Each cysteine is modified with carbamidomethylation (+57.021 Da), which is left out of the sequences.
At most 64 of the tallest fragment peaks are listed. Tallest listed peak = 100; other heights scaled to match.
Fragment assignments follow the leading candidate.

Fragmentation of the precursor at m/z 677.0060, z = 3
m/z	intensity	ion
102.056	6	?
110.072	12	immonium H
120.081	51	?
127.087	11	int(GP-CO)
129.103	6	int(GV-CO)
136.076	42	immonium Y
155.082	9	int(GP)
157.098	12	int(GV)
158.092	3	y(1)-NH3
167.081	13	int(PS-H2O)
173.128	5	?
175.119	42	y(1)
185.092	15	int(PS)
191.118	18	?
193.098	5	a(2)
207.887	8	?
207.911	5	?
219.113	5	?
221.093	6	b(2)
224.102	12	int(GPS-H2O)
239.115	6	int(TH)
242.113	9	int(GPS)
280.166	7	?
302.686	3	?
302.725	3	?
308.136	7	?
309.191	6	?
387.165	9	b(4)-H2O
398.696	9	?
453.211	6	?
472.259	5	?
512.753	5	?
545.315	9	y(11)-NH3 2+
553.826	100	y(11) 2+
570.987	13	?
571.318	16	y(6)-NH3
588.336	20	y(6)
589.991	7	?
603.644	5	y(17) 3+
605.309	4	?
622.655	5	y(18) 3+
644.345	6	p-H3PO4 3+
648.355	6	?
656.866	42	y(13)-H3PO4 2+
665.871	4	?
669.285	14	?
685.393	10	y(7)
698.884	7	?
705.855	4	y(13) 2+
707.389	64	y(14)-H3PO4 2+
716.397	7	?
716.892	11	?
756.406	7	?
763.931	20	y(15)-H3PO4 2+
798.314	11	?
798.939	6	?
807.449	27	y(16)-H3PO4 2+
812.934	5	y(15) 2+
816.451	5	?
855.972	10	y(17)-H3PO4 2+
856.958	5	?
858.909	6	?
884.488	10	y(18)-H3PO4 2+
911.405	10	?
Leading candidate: YGPSITHS[Phospho]PPRAPGVTGVR, 90%; YGPSIT[Phospho]HSPPRAPGVTGVR, 5%
Error: +1.0 ppm
Backbone bonds with an ion: 8 of 18

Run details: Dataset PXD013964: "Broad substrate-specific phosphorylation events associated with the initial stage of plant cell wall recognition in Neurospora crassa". Biological source: Neurospora crassa. Experimental condition: strain: FGSC 2489; genotype: wild type; medium: Vogel's salts, pre-grown on 2% sucrose; treatment: glucomannodextrins; dose: 2 mM; time: 2 minute; extract: IMAC phosphopeptide enrichment. The instrument was Q Exactive.